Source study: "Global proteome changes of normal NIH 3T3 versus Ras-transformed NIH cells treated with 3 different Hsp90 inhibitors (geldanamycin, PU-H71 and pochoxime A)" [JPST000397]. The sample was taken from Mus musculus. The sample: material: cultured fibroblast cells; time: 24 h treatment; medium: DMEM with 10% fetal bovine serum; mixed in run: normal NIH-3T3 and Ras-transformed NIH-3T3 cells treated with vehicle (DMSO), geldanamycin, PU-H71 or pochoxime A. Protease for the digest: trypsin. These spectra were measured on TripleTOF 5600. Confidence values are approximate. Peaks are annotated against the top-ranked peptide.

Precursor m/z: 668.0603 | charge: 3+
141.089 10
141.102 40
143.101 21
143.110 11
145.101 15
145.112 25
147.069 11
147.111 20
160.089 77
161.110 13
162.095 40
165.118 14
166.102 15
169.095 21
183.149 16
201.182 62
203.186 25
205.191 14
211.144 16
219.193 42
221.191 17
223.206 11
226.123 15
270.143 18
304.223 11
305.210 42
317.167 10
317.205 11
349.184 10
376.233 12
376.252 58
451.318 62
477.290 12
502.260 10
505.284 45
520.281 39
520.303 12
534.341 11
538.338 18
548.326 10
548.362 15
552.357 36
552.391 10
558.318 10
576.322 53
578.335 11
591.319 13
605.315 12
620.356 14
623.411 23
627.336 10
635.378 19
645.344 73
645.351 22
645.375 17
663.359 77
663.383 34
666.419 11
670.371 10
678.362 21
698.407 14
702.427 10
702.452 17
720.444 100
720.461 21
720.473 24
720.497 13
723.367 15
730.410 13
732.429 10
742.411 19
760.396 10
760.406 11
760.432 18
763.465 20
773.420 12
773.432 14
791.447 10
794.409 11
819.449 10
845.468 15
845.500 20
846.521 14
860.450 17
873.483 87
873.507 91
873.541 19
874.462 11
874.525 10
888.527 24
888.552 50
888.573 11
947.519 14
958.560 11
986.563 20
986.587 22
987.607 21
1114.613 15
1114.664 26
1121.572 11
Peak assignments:
| m/z | ion |
|---|---|
| 451.318 | y1 |
| 552.357 | y2 |
| 623.411 | y3 |
| 720.461 | y4 |
| 888.552 | y6 |
| 376.252 | b1 |
| 505.284 | b2 |
| 576.322 | b3 |
| 663.359 | b4 |
| 760.406 | b5 |
| 873.507 | b6 |
| 986.587 | b7 |
| 702.452 | y4-18 |
| 558.318 | b3-18 |
| 645.351 | b4-18 |
| 742.411 | b5-18 |
| 477.290 | a2 |
| 548.326 | a3 |
| 845.500 | a6 |
| 270.143 | int PAT |
| 305.210 | whole tag |
First choice: [iTRAQ8plex]-AEASPIIQPAPATK[iTRAQ8plex]
Confidence in the match: very high, 99%
Not ruled out: nothing close
Mods: an iTRAQ 8-plex tag on the N-terminus and an iTRAQ 8-plex tag on K14; Calculated monoisotopic mass: 2001.1720 Da; Precursor error: -6.5 ppm; Cleavages seen: 12 of 13; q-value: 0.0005; From protein: Ubiquitin carboxyl-terminal hydrolase 8 (Usp8, Q80U87); Residues: 389-402; Organism: Mus musculus